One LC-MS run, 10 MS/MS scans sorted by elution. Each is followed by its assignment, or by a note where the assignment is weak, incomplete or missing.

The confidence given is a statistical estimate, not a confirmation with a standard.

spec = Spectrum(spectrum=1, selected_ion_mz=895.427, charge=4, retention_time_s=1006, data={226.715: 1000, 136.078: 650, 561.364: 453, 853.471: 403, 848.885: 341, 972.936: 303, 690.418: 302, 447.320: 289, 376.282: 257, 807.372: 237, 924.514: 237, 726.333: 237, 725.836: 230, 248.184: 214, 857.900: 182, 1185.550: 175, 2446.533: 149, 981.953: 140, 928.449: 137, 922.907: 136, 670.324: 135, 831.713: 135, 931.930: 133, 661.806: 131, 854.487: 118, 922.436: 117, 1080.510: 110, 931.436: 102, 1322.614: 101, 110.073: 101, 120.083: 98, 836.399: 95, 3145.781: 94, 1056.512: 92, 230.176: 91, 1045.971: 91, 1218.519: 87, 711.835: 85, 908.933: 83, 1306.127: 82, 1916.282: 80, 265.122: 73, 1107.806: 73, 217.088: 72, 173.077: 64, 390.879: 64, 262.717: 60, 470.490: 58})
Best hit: [TMT6plex]-QEN[Ammonia-loss]SEGAQEHQYTFTQSEQGYAYENAK[TMT6plex] - 0.45; alternatively [TMT6plex]-Q[Ammonia-loss]ENSEGAQEHQYTFTQSEQGYAYENAK[TMT6plex] - 0.20; alternatively [TMT6plex]-QENSEGAQ[Ammonia-loss]EHQYTFTQSEQGYAYENAK[TMT6plex] - 0.10
The fragments leave the site open.
Measured neutral mass: 3577.679 Da
What each peak is, assuming the first:
- Imm-Y, 136.078
- y3, 561.364
- y5, 853.471
- b13-18(2+), 848.885
- b15-18(2+), 972.936
- y4, 690.418
- y2, 447.320
- y1, 376.282
- b12(2+), 807.372
- y6, 924.514
- b11(2+) isotope, 726.333
- b11(2+), 725.836
- b13(2+), 857.900
- b9, 1185.550
- b15(2+), 981.953
- b7, 928.449
- b14-17(2+), 922.907
- b14(2+) isotope, 931.930
- b10(2+), 661.806
- y5 isotope, 854.487
- b14-18(2+), 922.436
- b17-18(2+), 1080.510
- b14(2+), 931.436
- b10, 1322.614
- Imm-H, 110.073
- Imm-F, 120.083
- b8, 1056.512
- cleaved tag, 230.176
- b16(2+), 1045.971
- internal-YT, 265.122
- internal-SE, 217.088

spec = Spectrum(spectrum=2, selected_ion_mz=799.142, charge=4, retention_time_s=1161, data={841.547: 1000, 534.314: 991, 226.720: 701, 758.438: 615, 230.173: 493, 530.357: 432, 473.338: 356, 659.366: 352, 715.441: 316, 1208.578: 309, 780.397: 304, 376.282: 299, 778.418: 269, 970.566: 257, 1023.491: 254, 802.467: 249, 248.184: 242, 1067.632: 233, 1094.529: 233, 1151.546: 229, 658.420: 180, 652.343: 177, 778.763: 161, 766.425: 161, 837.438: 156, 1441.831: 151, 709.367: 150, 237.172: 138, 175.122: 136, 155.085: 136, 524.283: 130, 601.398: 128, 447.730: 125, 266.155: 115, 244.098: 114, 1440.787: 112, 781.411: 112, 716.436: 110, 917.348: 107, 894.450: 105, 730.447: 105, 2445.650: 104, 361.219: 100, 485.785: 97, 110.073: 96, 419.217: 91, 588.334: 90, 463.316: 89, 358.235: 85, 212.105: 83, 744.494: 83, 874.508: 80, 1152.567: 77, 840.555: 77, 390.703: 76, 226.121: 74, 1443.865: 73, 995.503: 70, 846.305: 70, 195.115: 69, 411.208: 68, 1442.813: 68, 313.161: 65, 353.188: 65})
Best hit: [TMT6plex]-MYQGAGGEAGGPGASGMDDDAPPASGGAGPK[TMT6plex] as its M+2 isotope - 0.99
Measured neutral mass: 3192.539 Da (M+2 peak)
What each peak is:
- y10(2+), 534.314
- cleaved tag, 230.173
- y3, 530.357
- y2, 473.338
- y6, 715.441
- b11, 1208.578
- b5, 780.397
- y1, 376.282
- y9, 970.566
- b8, 1023.491
- y7, 802.467
- y10, 1067.632
- b9, 1094.529
- b10, 1151.546
- y5, 658.420
- b3, 652.343
- b6, 837.438
- b4, 709.367
- y2(2+), 237.172
- internal-GP, 155.085
- b2, 524.283
- y4, 601.398
- internal-APP, 266.155
- internal-GGE, 244.098
- b5 isotope, 781.411
- y6 isotope, 716.436
- b7, 894.450
- b1, 361.219
- y9(2+), 485.785
- internal-GGP, 212.105
- b10 isotope, 1152.567
- internal-PGA, 226.121
- a8, 995.503
- internal-PP, 195.115
- internal-PGAS, 313.161
- internal-PPAS, 353.188

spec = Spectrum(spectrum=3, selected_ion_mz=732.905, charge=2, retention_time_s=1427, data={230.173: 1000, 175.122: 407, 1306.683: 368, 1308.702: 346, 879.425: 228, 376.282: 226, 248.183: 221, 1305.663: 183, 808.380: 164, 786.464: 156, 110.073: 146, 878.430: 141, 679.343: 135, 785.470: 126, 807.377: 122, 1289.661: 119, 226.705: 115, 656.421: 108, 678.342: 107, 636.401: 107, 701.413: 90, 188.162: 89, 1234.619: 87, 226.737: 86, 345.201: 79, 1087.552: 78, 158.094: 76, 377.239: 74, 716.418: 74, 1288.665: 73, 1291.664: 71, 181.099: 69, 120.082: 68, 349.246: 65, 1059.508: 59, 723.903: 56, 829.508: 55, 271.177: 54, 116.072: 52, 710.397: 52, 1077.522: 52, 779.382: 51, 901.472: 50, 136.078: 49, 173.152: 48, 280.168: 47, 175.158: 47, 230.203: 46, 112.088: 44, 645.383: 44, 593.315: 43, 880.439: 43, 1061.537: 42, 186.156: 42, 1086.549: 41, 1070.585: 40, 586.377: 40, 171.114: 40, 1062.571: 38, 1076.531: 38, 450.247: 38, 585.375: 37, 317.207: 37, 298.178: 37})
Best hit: [TMT6plex]-FGEDEAPTVLR as its M+2 isotope - 0.99
Measured neutral mass: 1463.795 Da (M+2 peak)
What each peak is:
- cleaved tag, 230.173
- y1, 175.122
- b6 isotope, 879.425
- b5 isotope, 808.380
- y7 isotope, 786.464
- b6, 878.430
- b4 isotope, 679.343
- y7, 785.470
- b5, 807.377
- b10 isotope, 1289.661
- y6, 656.421
- b4, 678.342
- y10 isotope, 1087.552
- y1-17, 158.094
- b1, 377.239
- b10, 1288.665
- Imm-F, 120.082
- a1, 349.246
- y2-17, 271.177
- b8 isotope, 1077.522
- a5, 779.382
- internal-PTV-18, 280.168
- Imm-R-17, 112.088
- b6 2nd isotope, 880.439
- y10, 1086.549
- y5 isotope, 586.377
- b8, 1076.531
- y5, 585.375
- internal-PTV, 298.178

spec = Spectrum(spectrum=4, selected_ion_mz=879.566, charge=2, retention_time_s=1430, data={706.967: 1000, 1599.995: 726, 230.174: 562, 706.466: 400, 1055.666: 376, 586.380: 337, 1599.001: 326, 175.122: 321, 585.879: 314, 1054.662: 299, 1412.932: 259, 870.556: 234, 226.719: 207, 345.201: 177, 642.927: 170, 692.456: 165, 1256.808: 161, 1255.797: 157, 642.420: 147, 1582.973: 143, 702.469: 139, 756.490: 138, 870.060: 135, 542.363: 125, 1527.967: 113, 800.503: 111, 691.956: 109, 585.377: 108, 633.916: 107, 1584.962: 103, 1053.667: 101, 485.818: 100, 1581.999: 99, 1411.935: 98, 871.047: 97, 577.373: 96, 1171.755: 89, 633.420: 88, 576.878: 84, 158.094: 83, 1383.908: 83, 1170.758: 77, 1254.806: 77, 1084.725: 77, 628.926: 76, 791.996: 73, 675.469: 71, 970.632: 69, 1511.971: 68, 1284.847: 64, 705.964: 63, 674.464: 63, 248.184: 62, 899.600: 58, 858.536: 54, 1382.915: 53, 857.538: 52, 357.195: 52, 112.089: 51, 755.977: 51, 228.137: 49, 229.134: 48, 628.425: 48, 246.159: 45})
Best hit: [TMT6plex]-DK[TMT6plex]PVALSIVQAR as its M+3 isotope - 0.99
Measured neutral mass: 1757.117 Da (M+3 peak)
What each peak is:
- y11(2+) 2nd isotope, 706.967
- cleaved tag, 230.174
- y11(2+) isotope, 706.466
- y10 2nd isotope, 1055.666
- y5, 586.380
- y1, 175.122
- b7(2+) isotope, 585.879
- y10 isotope, 1054.662
- b1, 345.201
- b2, 702.469
- b7(2+), 585.377
- b8-17(2+) isotope, 633.916
- y10, 1053.667
- b8-17(2+), 633.420
- y1-17, 158.094
- a2 isotope, 675.469
- y11(2+), 705.964
- a2, 674.464
- y8 isotope, 858.536
- y8, 857.538
- y3-17, 357.195
- Imm-R-17, 112.089
- y2-17, 229.134
- y2, 246.159

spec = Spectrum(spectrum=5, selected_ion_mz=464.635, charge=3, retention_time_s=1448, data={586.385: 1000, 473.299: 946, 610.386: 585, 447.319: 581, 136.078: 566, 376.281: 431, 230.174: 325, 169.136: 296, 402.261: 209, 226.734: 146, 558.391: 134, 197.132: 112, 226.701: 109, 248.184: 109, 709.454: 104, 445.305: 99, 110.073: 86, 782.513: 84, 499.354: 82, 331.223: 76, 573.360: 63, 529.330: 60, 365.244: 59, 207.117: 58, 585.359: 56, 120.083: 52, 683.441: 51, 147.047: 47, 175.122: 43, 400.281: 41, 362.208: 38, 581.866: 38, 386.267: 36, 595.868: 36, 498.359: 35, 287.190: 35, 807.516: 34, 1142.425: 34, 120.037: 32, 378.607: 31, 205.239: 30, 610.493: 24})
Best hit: [TMT6plex]-TAALPVYAK[TMT6plex] - 0.99
Measured neutral mass: 1390.883 Da
Peptide ends: one end was not made by the enzyme
What each peak is:
- b4, 586.385
- b3, 473.299
- y3, 610.386
- y2, 447.319
- Imm-Y, 136.078
- y1, 376.281
- cleaved tag, 230.174
- internal-PV-28, 169.136
- b2, 402.261
- a4, 558.391
- internal-PV, 197.132
- y4, 709.454
- a3, 445.305
- b6, 782.513
- b1, 331.223
- b5, 683.441

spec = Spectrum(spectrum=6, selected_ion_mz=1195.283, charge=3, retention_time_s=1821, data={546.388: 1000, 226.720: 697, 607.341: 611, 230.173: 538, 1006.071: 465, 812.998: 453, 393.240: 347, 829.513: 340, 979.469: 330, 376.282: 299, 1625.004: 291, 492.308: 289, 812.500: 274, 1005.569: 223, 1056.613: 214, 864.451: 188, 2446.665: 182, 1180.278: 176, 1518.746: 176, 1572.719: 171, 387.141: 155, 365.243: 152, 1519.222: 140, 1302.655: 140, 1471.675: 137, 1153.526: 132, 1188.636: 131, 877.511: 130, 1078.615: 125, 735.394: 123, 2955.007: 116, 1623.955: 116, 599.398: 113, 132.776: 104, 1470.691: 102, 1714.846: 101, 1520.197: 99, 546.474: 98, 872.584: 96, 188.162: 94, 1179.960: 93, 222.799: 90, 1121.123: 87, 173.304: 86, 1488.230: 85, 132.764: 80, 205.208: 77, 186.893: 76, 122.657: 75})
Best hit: [TMT6plex]-YVDQEDSSSTETPC[Carbamidomethyl]EPVTEIVRPADGLK[TMT6plex] as its M+3 isotope - 0.99
Measured neutral mass: 3582.827 Da (M+3 peak)
What each peak is:
- y3, 546.388
- b3, 607.341
- cleaved tag, 230.173
- y16(2+) isotope, 1006.071
- y13(2+) isotope, 812.998
- b1, 393.240
- y6, 829.513
- b6, 979.469
- y1, 376.282
- b2, 492.308
- y13(2+), 812.500
- y16(2+), 1005.569
- b5, 864.451
- internal-PC[Carbamidomethyl]E, 387.141
- a1, 365.243
- b11 isotope, 1471.675
- b8, 1153.526
- precursor-17(3+), 1188.636
- b4, 735.394
- y13, 1623.955
- y9(2+), 599.398
- b11, 1470.691

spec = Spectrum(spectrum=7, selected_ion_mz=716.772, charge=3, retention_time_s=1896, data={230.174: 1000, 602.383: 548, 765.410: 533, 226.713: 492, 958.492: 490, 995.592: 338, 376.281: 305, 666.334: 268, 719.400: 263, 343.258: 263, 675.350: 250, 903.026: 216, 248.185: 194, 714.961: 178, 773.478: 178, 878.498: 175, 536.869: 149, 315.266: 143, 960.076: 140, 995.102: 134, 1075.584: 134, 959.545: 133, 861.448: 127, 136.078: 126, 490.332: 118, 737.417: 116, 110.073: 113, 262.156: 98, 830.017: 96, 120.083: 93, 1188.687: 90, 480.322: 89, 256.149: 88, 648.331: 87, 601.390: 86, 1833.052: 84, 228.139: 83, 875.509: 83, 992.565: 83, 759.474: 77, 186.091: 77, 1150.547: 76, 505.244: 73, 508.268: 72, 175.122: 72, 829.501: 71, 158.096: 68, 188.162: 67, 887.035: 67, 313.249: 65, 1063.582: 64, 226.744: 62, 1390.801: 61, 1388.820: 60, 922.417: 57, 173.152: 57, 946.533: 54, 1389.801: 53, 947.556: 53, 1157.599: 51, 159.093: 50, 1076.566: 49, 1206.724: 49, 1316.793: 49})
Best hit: [TMT6plex]-LFGGDVGAELK[TMT6plex]PEK[TMT6plex] as its M+1 isotope - 0.99
Measured neutral mass: 2147.294 Da (M+1 peak)
What each peak is:
- cleaved tag, 230.174
- y3, 602.383
- y1, 376.281
- b5, 719.400
- b1, 343.258
- y13(2+), 903.026
- y9(2+), 714.961
- b11(2+), 773.478
- y5(2+), 536.869
- a1, 315.266
- b9, 1075.584
- b2, 490.332
- y12(2+) isotope, 830.017
- Imm-F, 120.083
- b10, 1188.687
- y4(2+), 480.322
- y6(2+), 601.390
- internal-VGA, 228.139
- b7, 875.509
- y12(2+), 829.501
- b8, 946.533

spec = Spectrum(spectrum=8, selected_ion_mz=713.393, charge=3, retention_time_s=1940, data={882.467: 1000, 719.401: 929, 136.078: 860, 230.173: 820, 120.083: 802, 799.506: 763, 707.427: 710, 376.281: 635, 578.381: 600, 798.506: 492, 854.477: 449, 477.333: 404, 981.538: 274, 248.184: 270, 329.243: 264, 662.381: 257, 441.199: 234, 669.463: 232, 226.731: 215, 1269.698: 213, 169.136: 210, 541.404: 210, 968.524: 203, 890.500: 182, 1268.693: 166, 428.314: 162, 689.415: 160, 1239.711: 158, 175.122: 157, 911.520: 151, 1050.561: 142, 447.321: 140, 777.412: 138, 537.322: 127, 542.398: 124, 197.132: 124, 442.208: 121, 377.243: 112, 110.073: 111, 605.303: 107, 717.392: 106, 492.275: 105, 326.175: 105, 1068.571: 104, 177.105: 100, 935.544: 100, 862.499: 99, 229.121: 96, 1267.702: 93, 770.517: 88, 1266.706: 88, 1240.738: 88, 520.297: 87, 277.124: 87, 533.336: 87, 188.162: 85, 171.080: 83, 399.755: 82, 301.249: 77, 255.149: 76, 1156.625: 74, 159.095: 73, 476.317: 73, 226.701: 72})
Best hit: [TMT6plex]-VFGEGYVSTGGFETTK[TMT6plex] as its M+1 isotope - 0.99
Measured neutral mass: 2137.157 Da (M+1 peak)
What each peak is:
- b6, 882.467
- b5, 719.401
- Imm-Y, 136.078
- cleaved tag, 230.173
- Imm-F, 120.083
- y4, 707.427
- y1, 376.281
- y3, 578.381
- a6, 854.477
- y2, 477.333
- b7, 981.538
- b1, 329.243
- b4, 662.381
- y4-18, 689.415
- y6, 911.520
- b8-18, 1050.561
- b8, 1068.571
- internal-FE, 277.124
- b3, 533.336
- a1, 301.249
- y9, 1156.625
- b2, 476.317

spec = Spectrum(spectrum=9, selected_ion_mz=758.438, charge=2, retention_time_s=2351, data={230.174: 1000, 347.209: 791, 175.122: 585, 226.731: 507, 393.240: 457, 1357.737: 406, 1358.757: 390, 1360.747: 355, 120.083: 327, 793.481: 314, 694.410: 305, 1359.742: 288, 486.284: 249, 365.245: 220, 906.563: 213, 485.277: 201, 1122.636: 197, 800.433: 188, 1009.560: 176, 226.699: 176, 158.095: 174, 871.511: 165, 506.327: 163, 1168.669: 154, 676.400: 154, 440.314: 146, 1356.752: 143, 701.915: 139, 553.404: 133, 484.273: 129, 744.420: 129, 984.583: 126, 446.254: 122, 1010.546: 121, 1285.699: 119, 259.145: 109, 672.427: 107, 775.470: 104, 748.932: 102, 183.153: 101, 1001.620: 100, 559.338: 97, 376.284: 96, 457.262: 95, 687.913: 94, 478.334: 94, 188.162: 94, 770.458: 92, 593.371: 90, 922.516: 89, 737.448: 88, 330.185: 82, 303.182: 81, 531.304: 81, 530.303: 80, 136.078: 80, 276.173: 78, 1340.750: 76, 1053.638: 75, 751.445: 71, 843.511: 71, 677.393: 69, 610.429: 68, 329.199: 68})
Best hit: [TMT6plex]-YLSTVLFDATR as its M+1 isotope - 0.99
Measured neutral mass: 1514.861 Da (M+1 peak)
What each peak is:
- cleaved tag, 230.174
- y3, 347.209
- y1, 175.122
- b1, 393.240
- Imm-F, 120.083
- b5, 793.481
- b4, 694.410
- a1, 365.245
- b6, 906.563
- y10, 1122.636
- y1-17, 158.095
- b2, 506.327
- b8, 1168.669
- b4-18, 676.400
- y2-17, 259.145
- b5-18, 775.470
- precursor-18(2+), 748.932
- a2, 478.334
- y8, 922.516
- y3-17, 330.185
- Imm-Y, 136.078
- y2, 276.173
- b10, 1340.750
- b7, 1053.638
- b4-18 isotope, 677.393
- y3-18, 329.199

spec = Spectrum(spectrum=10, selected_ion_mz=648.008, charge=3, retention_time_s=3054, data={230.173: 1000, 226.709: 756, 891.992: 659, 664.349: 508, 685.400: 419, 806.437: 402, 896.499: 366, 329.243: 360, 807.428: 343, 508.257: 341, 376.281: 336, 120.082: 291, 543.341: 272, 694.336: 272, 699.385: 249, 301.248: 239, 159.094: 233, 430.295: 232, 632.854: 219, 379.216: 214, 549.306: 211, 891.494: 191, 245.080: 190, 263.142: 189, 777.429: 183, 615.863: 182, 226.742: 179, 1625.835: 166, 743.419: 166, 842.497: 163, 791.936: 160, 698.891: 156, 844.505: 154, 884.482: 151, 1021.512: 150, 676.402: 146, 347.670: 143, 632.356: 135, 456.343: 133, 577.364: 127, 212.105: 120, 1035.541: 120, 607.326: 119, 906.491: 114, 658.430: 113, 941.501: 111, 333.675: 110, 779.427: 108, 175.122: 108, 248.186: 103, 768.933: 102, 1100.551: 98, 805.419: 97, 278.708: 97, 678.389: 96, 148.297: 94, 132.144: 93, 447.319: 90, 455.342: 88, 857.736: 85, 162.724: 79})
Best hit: [TMT6plex]-M[Oxidation]MWLIDELGVEGFR as its M+1 isotope - 0.50; alternatively [TMT6plex]-MM[Oxidation]WLIDELGVEGFR as its M+1 isotope - 0.50
The fragments leave the site open.
Measured neutral mass: 1941.002 Da (M+1 peak)
What each peak is, assuming the first:
- cleaved tag, 230.173
- y6, 664.349
- b4, 807.428
- b2, 508.257
- Imm-F, 120.082
- b3, 694.336
- Imm-W, 159.094
- y3, 379.216
- y7, 777.429
- b4-64, 743.419
- y9, 1021.512
- b6, 1035.541
- y5, 607.326
- y8, 906.491
- a4, 779.427
- y1, 175.122

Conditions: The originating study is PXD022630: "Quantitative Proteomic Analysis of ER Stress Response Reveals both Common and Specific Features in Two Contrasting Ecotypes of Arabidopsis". The sample was prepared from Arabidopsis thaliana. The sample: material: whole seedlings. Proteins were proteolysed with trypsin. Acquired on Q Exactive with HCD.